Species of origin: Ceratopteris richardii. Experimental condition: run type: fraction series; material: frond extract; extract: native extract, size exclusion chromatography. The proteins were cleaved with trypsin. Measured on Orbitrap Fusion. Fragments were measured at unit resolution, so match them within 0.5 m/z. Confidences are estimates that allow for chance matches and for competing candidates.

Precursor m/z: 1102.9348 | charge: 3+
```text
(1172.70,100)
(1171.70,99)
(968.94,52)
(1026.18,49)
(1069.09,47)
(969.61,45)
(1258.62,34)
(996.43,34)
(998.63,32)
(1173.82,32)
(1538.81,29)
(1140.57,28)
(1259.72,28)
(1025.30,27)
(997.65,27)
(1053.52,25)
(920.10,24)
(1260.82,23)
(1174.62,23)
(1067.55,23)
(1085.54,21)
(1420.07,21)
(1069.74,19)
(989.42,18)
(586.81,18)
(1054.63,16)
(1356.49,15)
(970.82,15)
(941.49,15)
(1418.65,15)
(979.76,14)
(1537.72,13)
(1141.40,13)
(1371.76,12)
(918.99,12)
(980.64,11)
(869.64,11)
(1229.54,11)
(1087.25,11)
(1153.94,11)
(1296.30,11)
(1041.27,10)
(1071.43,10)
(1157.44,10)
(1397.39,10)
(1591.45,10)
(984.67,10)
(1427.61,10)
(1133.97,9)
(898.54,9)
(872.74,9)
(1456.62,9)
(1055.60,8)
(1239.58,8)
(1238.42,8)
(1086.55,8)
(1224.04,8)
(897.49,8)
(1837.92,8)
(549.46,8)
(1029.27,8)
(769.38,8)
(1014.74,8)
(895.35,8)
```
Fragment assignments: 1171.70 y10, 1258.62 y11, 1371.76 y12, 897.49 b9, 996.43 b10, 869.64 b17^2, 918.99 b18^2, 968.94 b19^2, 1025.30 b20^2, 1239.58 b24^2, 1418.65 b27^2, 1538.81 y29-H2O^2, 1259.72 y11 13C
Peptide call: IVDVLNGADVPSAEEVEVVISPPFVFLPQVK
Reliability: low
Measured neutral mass: 3305.783 Da